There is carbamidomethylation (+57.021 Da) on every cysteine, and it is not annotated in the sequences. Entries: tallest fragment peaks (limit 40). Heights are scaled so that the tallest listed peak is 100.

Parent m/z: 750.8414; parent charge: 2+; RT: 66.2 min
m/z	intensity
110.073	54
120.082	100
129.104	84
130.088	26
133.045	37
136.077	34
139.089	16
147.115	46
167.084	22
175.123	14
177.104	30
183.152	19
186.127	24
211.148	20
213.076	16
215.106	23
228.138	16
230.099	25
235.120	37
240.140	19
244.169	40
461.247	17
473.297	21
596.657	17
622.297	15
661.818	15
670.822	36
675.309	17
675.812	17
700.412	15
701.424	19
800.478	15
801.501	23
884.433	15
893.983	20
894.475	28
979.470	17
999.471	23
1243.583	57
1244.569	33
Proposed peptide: CPPFDLTECSFK, probability 80%
Assigned peaks: {"Imm-F": 120.082, "y1-H2O": 129.104, "y1-NH3": 130.088, "a1": 133.045, "y1": 147.115, "a2": 230.099, "y10++": 622.297, "y11-H2O++": 661.818, "y11++": 670.822, "y7": 884.433, "y8": 999.471, "y10": 1243.583}

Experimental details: Material from Homo sapiens was analysed. The sample: strain: HK-2; material: cells; treatment: sodium oxalate. The digest was prepared with trypsin. Acquisition details: instrument Q Exactive, fragmentation HCD.